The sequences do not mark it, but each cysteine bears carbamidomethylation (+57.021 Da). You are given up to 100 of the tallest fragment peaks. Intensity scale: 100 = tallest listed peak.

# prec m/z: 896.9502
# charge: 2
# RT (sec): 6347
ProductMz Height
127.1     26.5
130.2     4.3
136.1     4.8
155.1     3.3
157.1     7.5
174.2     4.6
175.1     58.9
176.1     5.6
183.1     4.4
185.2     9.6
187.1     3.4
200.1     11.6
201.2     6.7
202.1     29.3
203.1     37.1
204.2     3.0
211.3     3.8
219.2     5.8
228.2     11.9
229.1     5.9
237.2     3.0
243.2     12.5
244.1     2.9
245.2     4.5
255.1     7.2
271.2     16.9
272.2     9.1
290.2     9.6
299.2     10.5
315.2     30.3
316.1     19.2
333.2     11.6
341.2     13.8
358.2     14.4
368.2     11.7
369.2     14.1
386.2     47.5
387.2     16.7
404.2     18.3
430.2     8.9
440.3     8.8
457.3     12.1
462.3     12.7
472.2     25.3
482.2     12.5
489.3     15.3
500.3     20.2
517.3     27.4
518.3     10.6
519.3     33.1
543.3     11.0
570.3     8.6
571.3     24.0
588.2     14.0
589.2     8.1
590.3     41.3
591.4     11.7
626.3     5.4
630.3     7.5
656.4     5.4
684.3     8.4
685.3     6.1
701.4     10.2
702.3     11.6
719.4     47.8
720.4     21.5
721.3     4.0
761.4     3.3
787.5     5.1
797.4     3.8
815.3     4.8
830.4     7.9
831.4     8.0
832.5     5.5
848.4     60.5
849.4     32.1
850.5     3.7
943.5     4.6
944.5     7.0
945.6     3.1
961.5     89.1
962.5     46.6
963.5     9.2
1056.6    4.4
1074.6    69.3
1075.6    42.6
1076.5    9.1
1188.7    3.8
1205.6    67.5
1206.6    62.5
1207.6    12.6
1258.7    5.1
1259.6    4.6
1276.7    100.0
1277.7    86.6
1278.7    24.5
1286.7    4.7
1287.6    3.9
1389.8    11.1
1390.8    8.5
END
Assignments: 157.1 = y1-H2O, 175.1 = y1 or a2, 185.2 = b2-H2O, 203.1 = b2, 271.2 = y2-NH3, 290.2 = b3, 358.2 = y3-NH3, 386.2 = b4-H2O, 404.2 = b4, 462.3 = y4, 489.3 = a5, 500.3 = b5-NH3, 517.3 = b5, 518.3 = b5 iso1, 519.3 = y5, 570.3 = b6-H2O, 571.3 = b6-NH3, 588.2 = b6, 590.3 = y6, 591.4 = y6 iso1, 701.4 = b7-H2O or y7-H2O, 702.3 = b7-NH3 or y7-NH3, 719.4 = y7 or b7, 815.3 = b8-NH3, 830.4 = y8-H2O, 831.4 = y8-NH3, 832.5 = b8, 848.4 = y8, 849.4 = y8 iso1, 943.5 = y9-H2O, 944.5 = y9-NH3, 961.5 = y9, 962.5 = y9 iso1, 1074.6 = y10, 1075.6 = y10 iso1, 1188.7 = y11-NH3, 1205.6 = y11, 1206.6 = y11 iso1, 1258.7 = y12-H2O, 1276.7 = y12, 1277.7 = y12 iso1, 1389.8 = y13, 1390.8 = y13 iso1
Interpretation: AMSNIAMLLEEAGSSLR (almost certain, 99%)
PTMs: none | Elemental formula: C74H129N21O26S2 | Error: -0.0 ppm | Share of listed intensity explained: 70% | Bonds covered: 11 of 16 | Order taken from the database: A1-M2, S14-R17

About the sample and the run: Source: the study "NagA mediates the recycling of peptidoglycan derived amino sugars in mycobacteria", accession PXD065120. The analysed material came from Mycolicibacterium smegmatis. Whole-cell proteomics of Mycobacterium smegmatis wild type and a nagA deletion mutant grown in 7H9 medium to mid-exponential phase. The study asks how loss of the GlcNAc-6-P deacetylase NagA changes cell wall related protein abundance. Sample conditions: material: whole cells; medium: Middlebrook 7H9; time: mid-exponential phase (OD600 0.8); genotype: nagA deletion mutant. The enzyme used for digestion was trypsin. Instrument: Orbitrap Fusion. Fragment tolerance: 0.5 m/z.